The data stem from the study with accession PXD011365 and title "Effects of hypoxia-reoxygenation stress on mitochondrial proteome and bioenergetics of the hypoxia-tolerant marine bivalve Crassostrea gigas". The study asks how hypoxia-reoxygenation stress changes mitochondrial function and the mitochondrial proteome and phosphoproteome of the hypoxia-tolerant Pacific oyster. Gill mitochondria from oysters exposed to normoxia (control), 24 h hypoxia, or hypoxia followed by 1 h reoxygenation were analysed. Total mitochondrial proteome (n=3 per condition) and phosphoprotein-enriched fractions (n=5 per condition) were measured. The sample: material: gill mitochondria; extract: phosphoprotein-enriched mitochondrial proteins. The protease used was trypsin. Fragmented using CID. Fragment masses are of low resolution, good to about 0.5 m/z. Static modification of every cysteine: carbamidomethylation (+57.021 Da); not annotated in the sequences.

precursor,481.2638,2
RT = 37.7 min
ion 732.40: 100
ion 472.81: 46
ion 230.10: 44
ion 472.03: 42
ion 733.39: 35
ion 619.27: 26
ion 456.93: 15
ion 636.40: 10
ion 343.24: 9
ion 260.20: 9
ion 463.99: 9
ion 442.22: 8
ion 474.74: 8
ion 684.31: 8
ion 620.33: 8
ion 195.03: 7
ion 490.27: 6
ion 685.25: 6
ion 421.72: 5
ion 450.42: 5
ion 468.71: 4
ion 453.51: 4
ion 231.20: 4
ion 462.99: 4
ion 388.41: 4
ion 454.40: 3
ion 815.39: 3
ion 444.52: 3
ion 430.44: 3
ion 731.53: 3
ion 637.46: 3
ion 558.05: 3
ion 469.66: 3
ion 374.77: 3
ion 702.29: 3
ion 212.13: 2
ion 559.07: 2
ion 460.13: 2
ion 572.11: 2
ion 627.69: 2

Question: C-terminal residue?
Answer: K, lysine.

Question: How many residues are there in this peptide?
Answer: It contains 8 residues.

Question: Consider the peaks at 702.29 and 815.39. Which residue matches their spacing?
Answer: Observed difference: 113.10. Matching residue: leucine or isoleucine (L/I). Residue mass: 113.08.

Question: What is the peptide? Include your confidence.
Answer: TQIETELK (99%)

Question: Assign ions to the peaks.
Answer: b2-H2O 212.13, b2 230.10, y2 260.20, b3 343.24, precursor-H2O++ 472.03, y4 490.27, y5 619.27, y5 isotope 620.33, b6-H2O 684.31, b6 702.29, y6 732.40, y6 isotope 733.39, b7 815.39

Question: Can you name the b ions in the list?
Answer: b2, b3, b6 and b7.